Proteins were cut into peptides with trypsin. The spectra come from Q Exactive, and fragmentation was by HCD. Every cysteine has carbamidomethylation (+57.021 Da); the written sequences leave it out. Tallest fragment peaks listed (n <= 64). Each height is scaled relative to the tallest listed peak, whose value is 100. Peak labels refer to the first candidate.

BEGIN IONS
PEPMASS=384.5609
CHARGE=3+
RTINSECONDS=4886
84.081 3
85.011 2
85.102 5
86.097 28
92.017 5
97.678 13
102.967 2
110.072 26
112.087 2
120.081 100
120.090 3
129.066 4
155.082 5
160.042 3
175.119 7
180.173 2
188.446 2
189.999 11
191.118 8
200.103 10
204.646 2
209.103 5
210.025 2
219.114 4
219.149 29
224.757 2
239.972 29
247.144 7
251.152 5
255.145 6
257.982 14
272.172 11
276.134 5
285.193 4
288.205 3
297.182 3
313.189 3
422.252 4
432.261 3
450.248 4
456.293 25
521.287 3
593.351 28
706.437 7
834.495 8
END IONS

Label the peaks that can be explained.
175.119: y(1)+ +R, 272.172: y(2)+ +P, 456.293: y(4)+ +AL, 593.351: y(5)+ +H, 297.182: y(5)++, 706.437: y(6)+ +L, 834.495: y(8)+ +GA, 247.144: b(2)+ +VF, 255.145: y(2)-NH3+, 219.149: a(2)+, 129.066: internal-AG, 191.118: internal-FA-CO, 200.103: internal-AGA, 209.103: internal-HA, 219.114: internal-FA, 251.152: internal-LH, 276.134: internal-FAG, 313.189: internal-AGAL, 86.097: L/I immonium, 110.072: H immonium, 112.087: R-NH3 immonium, 120.081: F immonium

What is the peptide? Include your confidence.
{"VFAGALHALPR": "99%"}

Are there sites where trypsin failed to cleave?
There are none.

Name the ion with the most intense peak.
The peak at m/z 120.081 comes from F immonium, that is, the immonium ion of phenylalanine.